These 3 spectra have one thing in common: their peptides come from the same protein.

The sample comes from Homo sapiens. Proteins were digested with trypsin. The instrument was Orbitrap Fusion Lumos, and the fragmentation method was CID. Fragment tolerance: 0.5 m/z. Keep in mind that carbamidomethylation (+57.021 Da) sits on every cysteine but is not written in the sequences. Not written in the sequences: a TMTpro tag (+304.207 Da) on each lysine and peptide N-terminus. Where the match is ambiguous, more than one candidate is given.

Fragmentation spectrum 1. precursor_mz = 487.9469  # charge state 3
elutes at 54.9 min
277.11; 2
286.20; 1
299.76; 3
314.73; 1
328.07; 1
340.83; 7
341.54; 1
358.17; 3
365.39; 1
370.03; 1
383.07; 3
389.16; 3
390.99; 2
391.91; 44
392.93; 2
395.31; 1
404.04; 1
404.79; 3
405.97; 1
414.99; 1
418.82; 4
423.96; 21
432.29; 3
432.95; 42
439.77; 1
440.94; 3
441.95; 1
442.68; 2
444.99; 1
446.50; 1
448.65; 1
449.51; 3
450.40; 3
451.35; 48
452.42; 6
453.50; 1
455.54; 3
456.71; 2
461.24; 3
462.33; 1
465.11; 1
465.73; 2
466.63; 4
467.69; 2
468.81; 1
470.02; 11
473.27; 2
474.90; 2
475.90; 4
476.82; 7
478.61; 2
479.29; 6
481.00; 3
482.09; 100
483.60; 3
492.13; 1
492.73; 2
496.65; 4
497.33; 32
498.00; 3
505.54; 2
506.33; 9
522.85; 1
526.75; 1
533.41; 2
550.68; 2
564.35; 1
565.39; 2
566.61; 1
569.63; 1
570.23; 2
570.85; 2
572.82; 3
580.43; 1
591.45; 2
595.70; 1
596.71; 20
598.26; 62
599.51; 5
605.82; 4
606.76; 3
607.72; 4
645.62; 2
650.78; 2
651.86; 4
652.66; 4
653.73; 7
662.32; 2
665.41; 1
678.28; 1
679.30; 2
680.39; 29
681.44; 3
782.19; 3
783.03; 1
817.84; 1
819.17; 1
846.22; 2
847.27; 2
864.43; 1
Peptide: VEM[Oxidation]PSFK [probable]
Labelled peaks:
- 391.91: y4^2+
- 423.96: b5-H2O^2+
- 432.95: b5^2+
- 451.35: y1
- 452.42: y1 13C
- 482.09: parent-H2O^3+
- 497.33: b6-H2O^2+
- 506.33: b6^2+
- 598.26: y2
- 680.39: b3
- 681.44: b3 13C

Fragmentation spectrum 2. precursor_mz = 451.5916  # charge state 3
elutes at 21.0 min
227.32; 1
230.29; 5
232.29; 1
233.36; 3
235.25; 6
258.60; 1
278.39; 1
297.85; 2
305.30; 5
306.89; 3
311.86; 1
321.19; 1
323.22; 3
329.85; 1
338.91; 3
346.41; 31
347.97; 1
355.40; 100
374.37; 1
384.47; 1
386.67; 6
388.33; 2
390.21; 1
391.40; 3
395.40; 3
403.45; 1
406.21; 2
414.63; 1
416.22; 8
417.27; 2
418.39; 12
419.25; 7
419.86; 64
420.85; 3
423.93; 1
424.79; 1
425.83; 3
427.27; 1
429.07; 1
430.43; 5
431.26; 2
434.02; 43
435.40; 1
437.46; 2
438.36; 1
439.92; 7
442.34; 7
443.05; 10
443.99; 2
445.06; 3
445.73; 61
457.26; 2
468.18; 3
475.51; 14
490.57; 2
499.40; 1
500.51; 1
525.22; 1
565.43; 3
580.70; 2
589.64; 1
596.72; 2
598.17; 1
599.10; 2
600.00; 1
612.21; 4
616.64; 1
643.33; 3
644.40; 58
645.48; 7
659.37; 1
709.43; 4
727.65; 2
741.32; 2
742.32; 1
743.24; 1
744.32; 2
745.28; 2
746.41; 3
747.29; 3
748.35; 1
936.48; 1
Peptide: IPEPHTQAR [confident]
Labelled peaks:
- 346.41: y6-H2O^2+
- 355.40: y6^2+
- 418.39: b1
- 419.86: y7^2+
- 439.92: b5^2+
- 445.73: parent-H2O^3+
- 457.26: y4-H2O
- 644.40: b3
- 645.48: b3 13C
- 709.43: y6

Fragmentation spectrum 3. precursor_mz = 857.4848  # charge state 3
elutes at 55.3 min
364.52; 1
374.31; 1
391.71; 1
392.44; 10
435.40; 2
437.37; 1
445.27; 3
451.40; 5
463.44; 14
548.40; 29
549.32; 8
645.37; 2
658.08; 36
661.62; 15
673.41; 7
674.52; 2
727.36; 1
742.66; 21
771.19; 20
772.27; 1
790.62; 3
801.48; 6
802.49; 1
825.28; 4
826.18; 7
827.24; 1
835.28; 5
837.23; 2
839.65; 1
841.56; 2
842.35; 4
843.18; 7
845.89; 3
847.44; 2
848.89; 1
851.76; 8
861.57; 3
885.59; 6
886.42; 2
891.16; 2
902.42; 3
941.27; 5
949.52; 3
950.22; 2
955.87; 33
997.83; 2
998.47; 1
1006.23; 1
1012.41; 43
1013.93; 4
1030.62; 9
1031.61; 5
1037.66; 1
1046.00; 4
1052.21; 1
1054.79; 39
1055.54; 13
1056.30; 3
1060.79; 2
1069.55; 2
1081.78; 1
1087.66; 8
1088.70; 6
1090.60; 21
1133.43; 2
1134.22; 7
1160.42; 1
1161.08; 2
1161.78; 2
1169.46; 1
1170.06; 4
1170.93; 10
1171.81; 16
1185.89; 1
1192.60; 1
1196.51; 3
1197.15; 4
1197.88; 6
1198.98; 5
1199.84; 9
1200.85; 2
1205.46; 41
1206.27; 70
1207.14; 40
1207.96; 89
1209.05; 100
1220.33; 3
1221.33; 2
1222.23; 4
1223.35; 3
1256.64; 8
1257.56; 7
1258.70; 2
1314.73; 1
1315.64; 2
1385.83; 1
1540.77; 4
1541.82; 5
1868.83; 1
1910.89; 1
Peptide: SAPIQTQPEARPEAELPK [confident]
Labelled peaks:
- 392.44: b1
- 445.27: b2-H2O
- 451.40: y1
- 463.44: b2
- 548.40: y2
- 549.32: y2 13C
- 658.08: y9^2+
- 661.62: y3
- 673.41: b4
- 674.52: b4 13C
- 742.66: b11^2+
- 771.19: y11^2+
- 790.62: y4
- 801.48: b5
- 802.49: b5 13C
- 826.18: y12-H2O^2+
- 835.28: y12^2+
- 851.76: parent-H2O^3+
- 861.57: y5
- 902.42: b6
- 949.52: y14^2+
- 955.87: b15^2+
- 1012.41: b16^2+
- 1030.62: b7
- 1031.61: b7 13C
- 1054.79: y16^2+
- 1087.66: y7
- 1088.70: y7 13C
- 1090.60: y17^2+
- 1256.64: b9
- 1257.56: b9 13C
- 1540.77: y11

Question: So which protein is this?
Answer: Protein AHNAK2 (AHNAK2, Q8IVF2).